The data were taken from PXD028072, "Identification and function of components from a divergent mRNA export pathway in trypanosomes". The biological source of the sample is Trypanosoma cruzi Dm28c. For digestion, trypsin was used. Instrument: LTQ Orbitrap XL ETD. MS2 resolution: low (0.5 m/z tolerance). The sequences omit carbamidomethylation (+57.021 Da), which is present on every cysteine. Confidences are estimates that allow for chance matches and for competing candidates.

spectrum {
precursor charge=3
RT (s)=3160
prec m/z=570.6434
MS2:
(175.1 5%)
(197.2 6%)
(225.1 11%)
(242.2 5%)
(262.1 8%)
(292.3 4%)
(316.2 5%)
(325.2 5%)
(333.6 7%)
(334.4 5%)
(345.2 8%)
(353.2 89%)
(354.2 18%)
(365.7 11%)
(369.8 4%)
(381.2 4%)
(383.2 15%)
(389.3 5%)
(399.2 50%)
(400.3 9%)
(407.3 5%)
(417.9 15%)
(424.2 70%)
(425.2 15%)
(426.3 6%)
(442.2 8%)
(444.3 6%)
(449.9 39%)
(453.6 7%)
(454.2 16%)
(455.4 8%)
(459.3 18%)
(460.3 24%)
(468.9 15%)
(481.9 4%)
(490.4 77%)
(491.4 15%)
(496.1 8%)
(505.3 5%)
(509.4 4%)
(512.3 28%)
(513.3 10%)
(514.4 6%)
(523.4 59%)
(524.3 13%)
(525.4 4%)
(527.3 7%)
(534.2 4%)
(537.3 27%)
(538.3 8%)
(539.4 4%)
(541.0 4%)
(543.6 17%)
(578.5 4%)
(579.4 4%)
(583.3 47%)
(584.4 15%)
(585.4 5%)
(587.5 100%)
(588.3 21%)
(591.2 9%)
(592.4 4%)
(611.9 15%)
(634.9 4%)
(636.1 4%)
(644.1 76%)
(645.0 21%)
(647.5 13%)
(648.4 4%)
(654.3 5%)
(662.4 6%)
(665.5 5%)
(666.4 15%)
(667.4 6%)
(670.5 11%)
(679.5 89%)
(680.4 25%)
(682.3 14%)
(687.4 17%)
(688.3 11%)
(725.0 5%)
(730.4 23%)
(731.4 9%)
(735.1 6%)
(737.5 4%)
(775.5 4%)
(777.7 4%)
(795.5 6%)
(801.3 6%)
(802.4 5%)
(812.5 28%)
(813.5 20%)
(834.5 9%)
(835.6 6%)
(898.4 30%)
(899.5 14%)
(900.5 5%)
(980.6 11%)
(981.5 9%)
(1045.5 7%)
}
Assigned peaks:
- y1 +R, 175.1
- y2 +S, 262.1
- y3 +H, 399.2
- y4 +I, 512.3
- y5 +A, 583.3
- y6 +M[Oxidation], 730.4
- y6++, 365.7
- y8 +PA, 898.4
- y8++, 449.9
- y9 +F, 1045.5
- y9++, 523.4
- y10++ +K, 587.5
- y11++ +L, 644.1
- y12++ +A, 679.5
- b2 +[Gln->pyro-Glu]-QL, 225.1
- b3 +Q, 353.2
- b4 +A, 424.2
- b5 +L, 537.3
- b6 +K, 665.5
- b7 +F, 812.5
- b9 +PA, 980.6
- b13++, 725.0
- y3-H2O, 381.2
- y12-H2O++, 670.5
- a2, 197.2
- a3, 325.2
- b12-H2O++ or b6-H2O, 647.5
- b3 isotope, 354.2
- y3 isotope, 400.3
- b4 isotope, 425.2
- y4 isotope, 513.3
- b5 isotope, 538.3
- y5 isotope, 584.4
- y6 isotope, 731.4
- y8 isotope, 899.5
- b9 isotope, 981.5
Proposed peptides:
1. [Gln->pyro-Glu]-QLQALKFPAM[Oxidation]AIHSR, 0.99
Modifications: cyclisation to pyroglutamate on the N-terminus and oxidation on M10; Elemental formula: C77H124N22O20S; Monoisotopic mass: 1708.9083 Da; Precursor error: +0.0 ppm; Matched intensity: 61%; Bond coverage: 12 of 14; Precursor neutral mass: 1708.908 Da